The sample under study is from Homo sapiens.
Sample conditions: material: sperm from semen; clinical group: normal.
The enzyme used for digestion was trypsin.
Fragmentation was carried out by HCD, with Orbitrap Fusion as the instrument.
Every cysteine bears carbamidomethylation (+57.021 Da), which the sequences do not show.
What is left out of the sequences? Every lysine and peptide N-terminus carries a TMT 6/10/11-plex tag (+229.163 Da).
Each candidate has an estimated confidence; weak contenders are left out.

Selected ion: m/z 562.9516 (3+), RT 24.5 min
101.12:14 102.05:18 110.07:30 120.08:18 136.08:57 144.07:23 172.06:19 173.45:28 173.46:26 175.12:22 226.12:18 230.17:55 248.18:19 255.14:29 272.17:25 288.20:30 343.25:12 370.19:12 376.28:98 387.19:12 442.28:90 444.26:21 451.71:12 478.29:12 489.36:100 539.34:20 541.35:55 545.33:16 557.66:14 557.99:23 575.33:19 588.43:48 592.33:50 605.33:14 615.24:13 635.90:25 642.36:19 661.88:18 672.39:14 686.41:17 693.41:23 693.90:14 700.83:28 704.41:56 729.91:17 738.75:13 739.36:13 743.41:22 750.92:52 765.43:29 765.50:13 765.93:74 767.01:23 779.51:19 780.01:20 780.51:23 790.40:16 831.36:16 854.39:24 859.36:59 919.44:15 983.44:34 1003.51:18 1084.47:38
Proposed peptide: TFNM(ox)DEYVGLPR (secure)
Mods: oxidation on M4
Calculated monoisotopic mass: 1685.8286 Da
Precursor error: +2.6 ppm
Cleavages seen: 9 of 11
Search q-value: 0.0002
Measured neutral mass: 1685.833 Da
Order not fixed by the main ion series: T1-F2, G9-L10
Identified fragments:
- E immonium, 102.05
- F immonium, 120.08
- Y immonium, 136.08
- y1, 175.12
- cleaved tag, 230.17
- y2-NH3, 255.14
- y2, 272.17
- y4, 442.28
- b2, 478.29
- y5, 541.35
- b3, 592.33
- y6, 704.41
- b4, 739.36
- b5, 854.39
- b6-CH4SO, 919.44
- b6, 983.44